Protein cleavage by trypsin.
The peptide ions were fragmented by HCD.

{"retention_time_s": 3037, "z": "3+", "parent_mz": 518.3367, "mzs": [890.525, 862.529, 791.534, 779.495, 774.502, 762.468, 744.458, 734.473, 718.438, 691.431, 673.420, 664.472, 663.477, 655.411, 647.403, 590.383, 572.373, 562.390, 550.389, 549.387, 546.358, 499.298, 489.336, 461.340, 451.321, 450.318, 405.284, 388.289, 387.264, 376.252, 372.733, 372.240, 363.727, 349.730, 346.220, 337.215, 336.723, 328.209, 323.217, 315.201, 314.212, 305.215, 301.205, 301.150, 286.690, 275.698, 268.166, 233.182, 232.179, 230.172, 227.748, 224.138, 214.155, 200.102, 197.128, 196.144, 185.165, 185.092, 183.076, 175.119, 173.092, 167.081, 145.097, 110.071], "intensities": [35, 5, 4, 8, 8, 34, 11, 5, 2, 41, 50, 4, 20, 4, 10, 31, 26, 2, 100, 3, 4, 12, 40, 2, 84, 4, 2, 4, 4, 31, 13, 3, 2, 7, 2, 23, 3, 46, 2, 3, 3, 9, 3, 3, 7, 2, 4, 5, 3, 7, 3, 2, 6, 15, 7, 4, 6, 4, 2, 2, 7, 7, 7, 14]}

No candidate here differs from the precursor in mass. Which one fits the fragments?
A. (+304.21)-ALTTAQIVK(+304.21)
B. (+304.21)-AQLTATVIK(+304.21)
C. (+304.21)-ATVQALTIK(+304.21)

Answer: A
The matched b and y ions number 11 for A, 5 for B and 2 for C.

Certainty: 0.99
Identified fragments:
145.097	int TA-CO
173.092	int TA
200.102	int AQ
275.698	y2++
301.150	int TAQ
305.215	tag ion
376.252	b1
451.321	y1
461.340	a2
489.336	b2
550.389	y2
562.390	a3
572.373	b3-H2O
590.383	b3
663.477	y3
673.420	b4-H2O
691.431	b4
734.473	a5
744.458	b5-H2O
762.468	b5
774.502	y4-NH3
791.534	y4
862.529	a6
890.525	b6